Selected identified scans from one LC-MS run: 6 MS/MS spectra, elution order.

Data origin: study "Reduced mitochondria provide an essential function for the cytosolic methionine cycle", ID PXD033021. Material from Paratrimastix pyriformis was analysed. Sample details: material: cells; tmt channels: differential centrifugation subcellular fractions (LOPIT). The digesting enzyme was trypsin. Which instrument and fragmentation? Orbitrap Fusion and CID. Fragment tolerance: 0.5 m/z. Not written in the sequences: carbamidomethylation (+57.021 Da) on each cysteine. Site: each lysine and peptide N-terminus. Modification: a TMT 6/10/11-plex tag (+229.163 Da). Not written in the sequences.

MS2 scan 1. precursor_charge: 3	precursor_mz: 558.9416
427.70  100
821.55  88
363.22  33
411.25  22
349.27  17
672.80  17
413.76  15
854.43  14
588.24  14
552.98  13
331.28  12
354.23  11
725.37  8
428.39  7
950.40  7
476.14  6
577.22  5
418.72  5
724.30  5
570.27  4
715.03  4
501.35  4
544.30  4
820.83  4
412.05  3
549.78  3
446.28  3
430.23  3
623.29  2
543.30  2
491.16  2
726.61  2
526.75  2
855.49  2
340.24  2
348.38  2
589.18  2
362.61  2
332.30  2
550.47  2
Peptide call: AEASHEPFMDGVR (0.99)
Monoisotopic mass: 1673.8034 Da
Share of listed intensity explained: 74%
From protein: Maltase (PAPYR_2976, A0ABQ8UVG1)
Measured neutral mass: 1673.803 Da
Peak assignments: 427.70 = b6^2, 821.55 = y7, 411.25 = y7^2, 672.80 = b10^2, 854.43 = b6, 588.24 = b4 or y10^2, 552.98 = precursor-H2O^3, 331.28 = y3, 725.37 = b5, 950.40 = y8, 577.22 = y5, 418.72 = b6-H2O^2, 724.30 = y6, 570.27 = b4-H2O, 501.35 = b3, 544.30 = y9^2, 549.78 = b8^2, 446.28 = y4, 430.23 = b2, 623.29 = y11^2, 855.49 = b6 isotope

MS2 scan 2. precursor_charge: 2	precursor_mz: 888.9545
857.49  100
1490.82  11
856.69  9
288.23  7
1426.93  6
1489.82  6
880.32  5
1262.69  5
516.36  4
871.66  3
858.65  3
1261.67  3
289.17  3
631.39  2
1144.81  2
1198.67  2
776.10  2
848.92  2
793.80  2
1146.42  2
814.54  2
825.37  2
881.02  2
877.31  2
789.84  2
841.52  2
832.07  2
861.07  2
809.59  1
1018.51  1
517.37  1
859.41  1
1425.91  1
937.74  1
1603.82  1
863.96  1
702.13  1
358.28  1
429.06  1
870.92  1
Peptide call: QM[Oxidation]EAALQEDIDLR (0.90)
Monoisotopic mass: 1775.8927 Da
Share of listed intensity explained: 12%
From protein: Pyruvate:ferredoxin oxidoreductase (PAPYR_7937, A0ABQ8UEB4)
Measured neutral mass: 1775.894 Da
Peak assignments: 288.23 = y2, 1489.82 = b11, 516.36 = y4, 1261.67 = b9, 631.39 = y5, 517.37 = y4 isotope, 358.28 = b1

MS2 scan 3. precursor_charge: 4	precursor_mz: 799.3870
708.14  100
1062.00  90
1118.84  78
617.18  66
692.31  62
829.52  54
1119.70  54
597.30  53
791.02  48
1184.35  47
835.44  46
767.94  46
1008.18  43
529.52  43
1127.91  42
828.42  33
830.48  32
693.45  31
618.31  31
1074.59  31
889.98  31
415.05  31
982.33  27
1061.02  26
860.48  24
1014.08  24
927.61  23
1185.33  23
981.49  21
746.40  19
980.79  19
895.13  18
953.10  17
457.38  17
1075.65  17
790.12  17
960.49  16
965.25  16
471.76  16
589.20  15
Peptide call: INCPNMDCGDCAKEELHYLLQR (0.99)
Monoisotopic mass: 3193.5183 Da
Share of listed intensity explained: 55%
From protein: ADP-ribosylation factor 1 (PAPYR_8108, A0ABQ8UBF6)
Measured neutral mass: 3193.519 Da
Peak assignments: 1118.84 = y16^2, 617.18 = b3, 692.31 = y5, 829.52 = y6, 597.30 = y12^3, 1184.35 = y17^2, 835.44 = b17^3, 529.52 = y4, 828.42 = b5, 830.48 = y6 isotope, 693.45 = y5 isotope, 618.31 = b3 isotope, 1074.59 = b7, 1061.02 = y15^2, 860.48 = y19^3, 981.49 = y14^2, 746.40 = y16^3, 895.13 = y12^2, 457.38 = b2, 1075.65 = b7 isotope, 790.12 = y17^3, 965.25 = b20^3, 471.76 = y7^2

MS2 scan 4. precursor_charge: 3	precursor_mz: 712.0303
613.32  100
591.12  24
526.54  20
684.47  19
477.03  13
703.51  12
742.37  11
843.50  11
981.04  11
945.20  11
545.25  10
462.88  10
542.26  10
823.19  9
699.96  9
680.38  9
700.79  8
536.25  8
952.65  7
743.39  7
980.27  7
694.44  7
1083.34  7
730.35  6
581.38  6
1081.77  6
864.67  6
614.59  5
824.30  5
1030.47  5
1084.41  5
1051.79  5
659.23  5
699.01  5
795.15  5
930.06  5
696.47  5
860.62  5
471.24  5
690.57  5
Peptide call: IVVSNPIVEMDGDEMTR (0.90)
Monoisotopic mass: 2133.0649 Da
Share of listed intensity explained: 27%
From protein: Isocitrate dehydrogenase [NADP] (PAPYR_1538, A0ABQ8USP9)
Measured neutral mass: 2133.069 Da
Peak assignments: 591.12 = b9^2, 526.54 = b8^2, 742.37 = b5 or b12^2, 542.26 = y9^2, 823.19 = y7, 536.25 = y4, 952.65 = b7, 1083.34 = y9, 824.30 = y7 isotope, 1084.41 = y9 isotope, 1051.79 = b8, 930.06 = b15^2

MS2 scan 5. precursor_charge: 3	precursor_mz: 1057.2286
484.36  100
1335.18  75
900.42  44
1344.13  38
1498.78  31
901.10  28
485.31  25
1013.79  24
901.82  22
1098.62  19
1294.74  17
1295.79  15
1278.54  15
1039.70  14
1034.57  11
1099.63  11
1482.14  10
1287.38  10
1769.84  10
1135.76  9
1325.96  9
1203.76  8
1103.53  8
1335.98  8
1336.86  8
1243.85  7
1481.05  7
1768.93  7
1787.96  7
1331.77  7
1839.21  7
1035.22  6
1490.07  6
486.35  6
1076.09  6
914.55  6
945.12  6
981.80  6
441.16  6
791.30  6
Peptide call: LEEEGIPTPVSVTSGLQTTSDDSLPLVR (0.90)
Monoisotopic mass: 3168.6605 Da
Share of listed intensity explained: 58%
From protein: ABC3 transporter permease C-terminal domain-containing protein (PAPYR_3178, A0ABQ8UQ25)
Measured neutral mass: 3168.664 Da
Peak assignments: 484.36 = y4, 900.42 = b6, 1344.13 = b24^2, 1498.78 = b27^2, 485.31 = y4 isotope, 1098.62 = b8, 1294.74 = b10, 1295.79 = b10 isotope, 1278.54 = b23-H2O^2 or b23-NH3^2, 1034.57 = b18^2, 1099.63 = b8 isotope, 1287.38 = b23^2, 1135.76 = y22^2, 1203.76 = y11, 1243.85 = b22^2, 1331.77 = y12, 1839.21 = b16, 1076.09 = b19-H2O^2, 914.55 = y8

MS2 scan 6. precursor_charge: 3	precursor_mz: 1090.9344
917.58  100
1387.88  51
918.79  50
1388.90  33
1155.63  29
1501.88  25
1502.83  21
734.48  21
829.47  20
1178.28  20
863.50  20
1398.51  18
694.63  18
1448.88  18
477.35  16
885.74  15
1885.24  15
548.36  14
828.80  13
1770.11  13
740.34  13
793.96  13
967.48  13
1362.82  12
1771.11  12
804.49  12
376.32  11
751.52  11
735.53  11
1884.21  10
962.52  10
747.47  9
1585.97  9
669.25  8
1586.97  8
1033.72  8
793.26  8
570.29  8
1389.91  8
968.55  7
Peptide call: VLAAYGLPGGQTEVALNPEQAVEWATK (0.99)
Monoisotopic mass: 3269.7702 Da
Share of listed intensity explained: 68%
From protein: Acetyl-CoA synthetase (PAPYR_1269, A0ABQ8UX06)
Measured neutral mass: 3269.781 Da
Peak assignments: 917.58 = b7, 1387.88 = y10, 1388.90 = y10 isotope, 1501.88 = y11, 1502.83 = y11 isotope, 734.48 = y4, 863.50 = y5, 694.63 = y10^2, 477.35 = y2, 885.74 = b16^2, 1885.24 = b17 isotope, 548.36 = y3, 828.80 = b15^2, 1770.11 = b16, 1771.11 = b16 isotope, 804.49 = b6, 376.32 = y1, 751.52 = y11^2, 735.53 = y4 isotope, 1884.21 = b17, 962.52 = y6, 747.47 = b5, 1585.97 = b14, 1586.97 = b14 isotope, 1033.72 = y7, 793.26 = b14^2